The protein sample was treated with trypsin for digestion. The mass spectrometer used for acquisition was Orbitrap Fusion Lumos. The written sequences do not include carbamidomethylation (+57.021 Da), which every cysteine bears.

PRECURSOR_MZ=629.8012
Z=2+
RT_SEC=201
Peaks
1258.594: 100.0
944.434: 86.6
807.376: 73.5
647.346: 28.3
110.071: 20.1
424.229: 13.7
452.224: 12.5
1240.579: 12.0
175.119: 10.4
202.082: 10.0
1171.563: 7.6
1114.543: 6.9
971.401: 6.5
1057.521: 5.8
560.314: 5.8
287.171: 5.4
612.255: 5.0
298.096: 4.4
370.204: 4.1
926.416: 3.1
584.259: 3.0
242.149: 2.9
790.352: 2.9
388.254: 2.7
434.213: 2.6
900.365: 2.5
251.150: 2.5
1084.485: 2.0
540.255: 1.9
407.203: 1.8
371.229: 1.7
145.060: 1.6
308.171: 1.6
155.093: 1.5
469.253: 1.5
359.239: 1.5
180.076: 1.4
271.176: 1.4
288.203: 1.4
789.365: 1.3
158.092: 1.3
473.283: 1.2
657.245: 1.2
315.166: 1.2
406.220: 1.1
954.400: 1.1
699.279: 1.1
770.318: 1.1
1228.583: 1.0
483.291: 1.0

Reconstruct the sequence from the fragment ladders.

With m/z 629.8012 and charge 2+, the precursor has a neutral mass of 1257.588 Da.

y ladder, starting at 19.018 for water plus a proton, read from the C-terminus:
y1 175.119: +156.101 = R
y2 288.203: +113.084 = L/I
y3 359.239: +71.036 = A
y4 473.283: +114.044 = N
y5 560.314: +87.031 = S
y6 647.346: +87.032 = S
y7 807.376: +160.030 = C(+57.02)
y8 944.434: +137.058 = H
y9 1057.521: +113.087 = L/I
y10 1114.543: +57.022 = G
y11 1171.563: +57.020 = G
Subtracting the last y ion from MH+: 87.03 = S

Starting from a proton (1.007), the b series reads from the N-terminus:
b2 145.060: +144.053 = a gap that may be G + S (this step gives no order)
b3 202.082: +57.022 = G
b4 315.166: +113.084 = L/I
b5 452.224: +137.058 = H
b6 612.255: +160.031 = C(+57.02)
b 900.365: +288.110 = a gap that may be C(+57.02) + K (this step gives no order)
b 971.401: +71.036 = A
b 1084.485: +113.084 = L/I
MH+ minus water minus the last b ion: 156.10 = R

The assignment is SGGLHCSSNAIR, and calculation gives its mass as 1257.588 Da. The mass differences alone cannot distinguish L from I.

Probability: 99%
Ions assigned:
ion	m/z
Imm-H	110.07
b2	145.06
y1-NH3	158.09
y1	175.12
b3	202.08
LH internal	251.15
y2-NH3	271.18
a4	287.17
y2	288.20
HC internal	298.10
GLH internal	308.17
b4	315.17
y3	359.24
a5	424.23
b5-H2O	434.21
b5	452.22
y4	473.28
y5	560.31
a6	584.26
b6	612.26
y6	647.35
y7-H2O	789.37
y7-NH3	790.35
y7	807.38
b9	900.37
y8	944.43
b10	971.40
y9	1057.52
b11	1084.49
y10	1114.54
y11	1171.56
precursor	1258.59